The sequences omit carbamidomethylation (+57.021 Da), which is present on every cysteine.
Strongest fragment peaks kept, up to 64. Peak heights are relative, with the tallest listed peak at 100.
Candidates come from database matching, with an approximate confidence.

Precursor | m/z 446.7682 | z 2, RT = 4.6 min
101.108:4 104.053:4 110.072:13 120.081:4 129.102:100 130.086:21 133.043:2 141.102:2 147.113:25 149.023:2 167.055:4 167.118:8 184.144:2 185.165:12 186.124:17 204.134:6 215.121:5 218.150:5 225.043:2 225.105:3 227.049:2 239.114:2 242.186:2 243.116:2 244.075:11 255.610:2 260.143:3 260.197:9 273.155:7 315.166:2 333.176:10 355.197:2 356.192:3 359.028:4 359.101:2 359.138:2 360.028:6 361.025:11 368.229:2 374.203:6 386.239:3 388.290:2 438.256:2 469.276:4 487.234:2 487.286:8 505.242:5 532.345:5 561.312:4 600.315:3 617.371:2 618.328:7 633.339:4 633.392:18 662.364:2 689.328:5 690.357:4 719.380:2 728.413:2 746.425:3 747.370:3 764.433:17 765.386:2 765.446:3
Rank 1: KMTSGKIK [0.99]
Modifications: none | Elemental formula: C38H73N11O11S | Monoisotopic mass: 891.5212 Da | Error: +0.8 ppm | Intensity explained: 56% | Bonds covered: 6 of 7 | Measured neutral mass: 891.522 Da
Matched peaks: 147.113: y1 | 260.197: y2 | 388.290: y3 | 532.345: y5 | 633.392: y6 | 764.433: y7 | 260.143: b2 | 505.242: b5 | 633.339: b6 | 746.425: b7 | 129.102: y1-H2O | 130.086: y1-NH3 | 242.186: y2-H2O | 374.203: y7-NH3++ | 243.116: b2-NH3 | 487.234: b5-H2O | 728.413: b7-H2O | 101.108: a1 | 438.256: prec-NH3++ | 273.155: internal SGK | 386.239: internal SGKI | 104.053: imm M

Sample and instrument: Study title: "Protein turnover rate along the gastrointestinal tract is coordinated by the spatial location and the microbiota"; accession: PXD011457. organism=Mus musculus. Recorded for this sample: fraction: SAX fraction pH 11. Proteins were proteolysed with trypsin. Fragmented using HCD.